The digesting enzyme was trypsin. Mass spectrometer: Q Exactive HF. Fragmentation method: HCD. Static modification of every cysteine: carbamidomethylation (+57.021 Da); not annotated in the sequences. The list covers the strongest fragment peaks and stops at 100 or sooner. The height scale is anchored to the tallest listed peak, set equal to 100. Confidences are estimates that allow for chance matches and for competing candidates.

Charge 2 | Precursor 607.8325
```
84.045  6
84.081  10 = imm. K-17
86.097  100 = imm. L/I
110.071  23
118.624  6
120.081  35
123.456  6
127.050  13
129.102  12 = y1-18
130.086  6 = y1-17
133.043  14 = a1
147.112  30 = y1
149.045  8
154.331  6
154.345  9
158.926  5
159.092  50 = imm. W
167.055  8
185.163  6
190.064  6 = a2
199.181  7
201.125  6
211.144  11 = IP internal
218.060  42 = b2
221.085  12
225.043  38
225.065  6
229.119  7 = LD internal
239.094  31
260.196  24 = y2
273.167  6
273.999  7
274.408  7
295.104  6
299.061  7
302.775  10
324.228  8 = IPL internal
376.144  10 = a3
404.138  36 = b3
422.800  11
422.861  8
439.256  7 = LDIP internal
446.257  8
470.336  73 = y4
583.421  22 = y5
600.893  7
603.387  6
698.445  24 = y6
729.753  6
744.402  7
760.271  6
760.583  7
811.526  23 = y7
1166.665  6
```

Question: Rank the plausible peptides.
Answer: CGWLDIPLLK
Estimated probability: 99%

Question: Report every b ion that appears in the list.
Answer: b2 and b3.

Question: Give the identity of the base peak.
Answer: Identity of m/z 86.097: imm. L/I - the immonium ion of leucine or isoleucine.

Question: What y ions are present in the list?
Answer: y1, y2, y4, y5, y6 and y7.

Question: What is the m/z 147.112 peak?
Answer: m/z 147.112, ion y1, the last residue (K), charge 1+.